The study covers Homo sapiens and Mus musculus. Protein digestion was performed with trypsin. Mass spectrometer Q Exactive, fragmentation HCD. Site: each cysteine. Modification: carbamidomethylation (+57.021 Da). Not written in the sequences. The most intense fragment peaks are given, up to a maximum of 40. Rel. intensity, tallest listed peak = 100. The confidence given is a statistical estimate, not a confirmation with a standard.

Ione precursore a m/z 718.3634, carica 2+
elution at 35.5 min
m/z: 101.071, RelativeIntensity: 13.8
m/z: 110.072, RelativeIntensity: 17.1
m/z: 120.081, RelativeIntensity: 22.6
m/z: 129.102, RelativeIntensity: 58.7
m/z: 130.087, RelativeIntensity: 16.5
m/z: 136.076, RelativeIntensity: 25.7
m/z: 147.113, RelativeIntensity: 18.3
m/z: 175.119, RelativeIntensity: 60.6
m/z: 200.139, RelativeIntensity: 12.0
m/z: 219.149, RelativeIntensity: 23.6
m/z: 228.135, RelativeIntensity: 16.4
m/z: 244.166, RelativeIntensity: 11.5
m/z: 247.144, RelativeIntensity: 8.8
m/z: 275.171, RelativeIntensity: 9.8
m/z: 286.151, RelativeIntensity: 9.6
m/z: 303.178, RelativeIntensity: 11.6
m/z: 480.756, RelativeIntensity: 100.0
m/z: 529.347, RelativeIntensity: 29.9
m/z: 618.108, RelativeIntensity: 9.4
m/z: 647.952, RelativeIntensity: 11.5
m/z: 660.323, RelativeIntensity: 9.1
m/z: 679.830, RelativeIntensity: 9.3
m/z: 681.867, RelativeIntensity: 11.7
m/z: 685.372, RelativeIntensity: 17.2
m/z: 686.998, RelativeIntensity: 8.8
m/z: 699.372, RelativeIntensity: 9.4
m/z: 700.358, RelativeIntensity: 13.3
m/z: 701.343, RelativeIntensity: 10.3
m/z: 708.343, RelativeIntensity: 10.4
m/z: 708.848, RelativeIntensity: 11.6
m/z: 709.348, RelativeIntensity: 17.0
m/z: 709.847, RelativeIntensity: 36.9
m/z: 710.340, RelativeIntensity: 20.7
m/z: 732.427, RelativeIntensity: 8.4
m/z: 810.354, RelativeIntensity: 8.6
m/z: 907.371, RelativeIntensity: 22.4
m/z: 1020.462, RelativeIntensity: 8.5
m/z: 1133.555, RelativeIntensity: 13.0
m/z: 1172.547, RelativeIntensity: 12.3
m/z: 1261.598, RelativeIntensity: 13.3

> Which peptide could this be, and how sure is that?
VFNDCRDIIQR
Probability: 99%
Close rivals: none in contention

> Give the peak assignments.
imm(Q) 101.071, imm(F) 120.081, y1 175.119, a2 219.149, b2 247.144, y2-NH3 286.151, y2 303.178, y7++ 480.756, y4 529.347, precursor-NH3++ 709.847, b7 907.371, b8 1020.462, y9-NH3 1172.547, b10 1261.598